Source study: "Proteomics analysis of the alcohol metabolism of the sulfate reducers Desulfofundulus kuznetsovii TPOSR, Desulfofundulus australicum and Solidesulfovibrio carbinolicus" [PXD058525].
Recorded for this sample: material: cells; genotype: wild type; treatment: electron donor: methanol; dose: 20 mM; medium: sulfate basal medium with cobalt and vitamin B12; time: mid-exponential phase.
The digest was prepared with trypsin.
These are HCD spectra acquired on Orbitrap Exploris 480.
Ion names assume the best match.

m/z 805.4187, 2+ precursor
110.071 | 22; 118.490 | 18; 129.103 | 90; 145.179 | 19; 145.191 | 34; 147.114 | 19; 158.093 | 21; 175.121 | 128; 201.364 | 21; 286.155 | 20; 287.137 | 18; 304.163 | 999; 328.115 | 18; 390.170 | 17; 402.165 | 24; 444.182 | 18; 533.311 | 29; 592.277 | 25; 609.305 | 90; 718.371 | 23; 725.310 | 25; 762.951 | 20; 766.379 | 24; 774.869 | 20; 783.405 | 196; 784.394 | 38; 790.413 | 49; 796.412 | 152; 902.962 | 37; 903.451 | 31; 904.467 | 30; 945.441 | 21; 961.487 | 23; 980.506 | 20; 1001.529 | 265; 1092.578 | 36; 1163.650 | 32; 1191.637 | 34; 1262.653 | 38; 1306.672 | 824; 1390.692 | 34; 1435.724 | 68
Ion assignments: 175.121 (y1+ +R); 304.163 (y2+ +E); 718.371 (y6+); 904.467 (y8+ +SV); 1001.529 (y9+ +P); 609.305 (b5+); 1092.578 (b10+); 1191.637 (b11+ +V); 1306.672 (b12+ +D); 1435.724 (b13+ +E); 158.093 (y1-NH3+); 286.155 (y2-H2O+); 287.137 (y2-NH3+); 402.165 (y3-NH3+); 1390.692 (y12-NH3+); 592.277 (b5-NH3+); 961.487 (b9-H2O+); 1163.650 (a11+); 796.412 (p-H2O++)
Candidate: TTSYRPSVSIVDER (confident)
PTMs: none
Elemental formula: C68H112N20O25
Calculated monoisotopic mass: 1608.8107 Da
Matched intensity: 78%
Measured neutral mass: 1608.823 Da
Residues the ladder does not order: T1-R5, S7-V8, S9-I10